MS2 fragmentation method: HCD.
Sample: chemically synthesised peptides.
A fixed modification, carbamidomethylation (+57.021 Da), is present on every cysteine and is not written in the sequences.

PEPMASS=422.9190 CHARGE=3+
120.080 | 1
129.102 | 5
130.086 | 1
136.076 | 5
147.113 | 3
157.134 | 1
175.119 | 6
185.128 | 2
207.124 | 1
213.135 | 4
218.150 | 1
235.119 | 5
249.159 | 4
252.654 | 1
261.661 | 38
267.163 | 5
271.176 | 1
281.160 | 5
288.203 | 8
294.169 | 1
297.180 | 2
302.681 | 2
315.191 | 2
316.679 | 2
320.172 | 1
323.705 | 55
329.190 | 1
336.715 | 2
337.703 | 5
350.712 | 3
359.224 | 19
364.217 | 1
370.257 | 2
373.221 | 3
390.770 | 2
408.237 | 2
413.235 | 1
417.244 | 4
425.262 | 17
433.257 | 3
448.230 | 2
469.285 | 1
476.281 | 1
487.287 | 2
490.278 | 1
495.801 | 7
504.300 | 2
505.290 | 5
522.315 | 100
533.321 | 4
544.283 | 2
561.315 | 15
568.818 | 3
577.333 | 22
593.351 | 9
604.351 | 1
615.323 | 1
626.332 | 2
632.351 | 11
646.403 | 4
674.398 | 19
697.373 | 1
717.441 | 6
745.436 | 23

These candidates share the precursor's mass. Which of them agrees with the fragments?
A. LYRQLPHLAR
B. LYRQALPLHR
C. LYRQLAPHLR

C, that is, LYRQLAPHLR. Count of matched b and y ions: 10 for A, 14 for B and 18 for C.

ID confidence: very high
Peak assignments: immonium Y (136.076) | int LA-CO (157.134) | y1 (175.119) | int LA (185.128) | int PH-CO (207.124) | y3++ (213.135) | int PH (235.119) | a2 (249.159) | y4++ (261.661) | y2-NH3 (271.176) | b4++ (281.160) | y2 (288.203) | y5++ (297.180) | int YR (320.172) | b5-NH3++ (329.190) | b5++ (337.703) | b6-H2O++ (364.217) | b6++ (373.221) | y3-NH3 (408.237) | b7-NH3++ (413.235) | precursor-NH3+++ (417.244) | y3 (425.262) | b3 (433.257) | int YRQ (448.230) | int RQLA (469.285) | y8-NH3++ (487.287) | b8++ (490.278) | y8++ (495.801) | y4-NH3 (505.290) | y4 (522.315) | a4 (533.321) | b4-NH3 (544.283) | b4 (561.315) | y9-NH3++ (568.818) | y9++ (577.333) | y5 (593.351) | a5 (646.403) | b5 (674.398) | a6 (717.441) | b6 (745.436)